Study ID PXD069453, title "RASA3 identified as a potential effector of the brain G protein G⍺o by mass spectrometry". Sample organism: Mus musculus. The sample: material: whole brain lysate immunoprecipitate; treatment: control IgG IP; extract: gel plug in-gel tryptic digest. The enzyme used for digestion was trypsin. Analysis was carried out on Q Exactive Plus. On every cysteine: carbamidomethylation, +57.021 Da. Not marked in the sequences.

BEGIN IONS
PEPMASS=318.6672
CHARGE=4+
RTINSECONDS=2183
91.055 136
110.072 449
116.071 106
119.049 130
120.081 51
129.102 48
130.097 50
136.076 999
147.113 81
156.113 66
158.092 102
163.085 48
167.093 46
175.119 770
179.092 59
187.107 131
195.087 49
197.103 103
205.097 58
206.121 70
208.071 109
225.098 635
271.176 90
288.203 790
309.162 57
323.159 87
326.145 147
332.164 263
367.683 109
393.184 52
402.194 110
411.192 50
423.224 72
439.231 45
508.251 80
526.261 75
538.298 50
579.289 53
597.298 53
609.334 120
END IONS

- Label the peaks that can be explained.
  175.119 y1 +R, 288.203 y2 +L, 538.298 y4 +SY, 609.334 y5 +A, 225.098 b2 +SH, 326.145 b3 +T, 439.231 b4 +L, 526.261 b5 +S, 332.164 b6^2 +H, 367.683 b7^2 +A, 158.092 y1-NH3, 271.176 y2-NH3, 508.251 b5-H2O, 323.159 b6-H2O^2, 402.194 b8-H2O^2, 197.103 a2, 110.072 imm(H), 136.076 imm(Y)

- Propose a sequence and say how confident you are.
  {"SHTLSHASYLR": "99%"}

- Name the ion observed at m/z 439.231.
  Assignment for m/z 439.231: b4, i.e. the first 4 residues (SHTL), charge 1+.